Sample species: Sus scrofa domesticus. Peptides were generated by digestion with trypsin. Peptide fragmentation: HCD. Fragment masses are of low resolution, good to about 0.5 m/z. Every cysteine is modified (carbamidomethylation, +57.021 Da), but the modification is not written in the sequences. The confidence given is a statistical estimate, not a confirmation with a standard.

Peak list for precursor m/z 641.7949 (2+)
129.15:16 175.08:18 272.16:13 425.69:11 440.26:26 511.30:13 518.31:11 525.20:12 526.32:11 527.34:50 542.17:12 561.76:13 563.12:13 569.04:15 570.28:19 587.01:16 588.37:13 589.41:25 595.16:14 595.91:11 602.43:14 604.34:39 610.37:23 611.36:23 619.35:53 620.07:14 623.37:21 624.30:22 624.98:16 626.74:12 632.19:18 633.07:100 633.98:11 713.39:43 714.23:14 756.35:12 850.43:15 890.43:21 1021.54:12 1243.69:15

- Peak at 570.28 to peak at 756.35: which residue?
  They sit 186.07 apart, and that matches tryptophan (W) (residue mass 186.08).

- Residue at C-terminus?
  Arginine, R.

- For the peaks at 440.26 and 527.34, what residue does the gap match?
  The residue matching the gap of 87.08 is serine (S), residue mass 87.03.

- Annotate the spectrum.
  175.08: y1 +R, 272.16: y2 +P, 440.26: y4 +PA, 527.34: y5 +S, 713.39: y6 +W, 850.43: y7 +H, 425.69: y7²⁺, 1021.54: y9 +GN, 511.30: y9²⁺, 561.76: y10²⁺ +T, 570.28: b5, 756.35: b6 +W, 633.07: precursor-H2O²⁺, 714.23: y6 iso1

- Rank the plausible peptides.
  CTGNHWSPAPR
Estimated confidence: 99%

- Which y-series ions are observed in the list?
  y1, y2, y4, y5, y6, y7, y9 and y10.

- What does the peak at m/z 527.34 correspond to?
  The m/z 527.34 peak is y5, meaning the last 5 residues (SPAPR), charge 1+.

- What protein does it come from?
  Complement factor H (CFH, A0A8D0X6H7), residues 309 to 319 (shared; other genes: 23).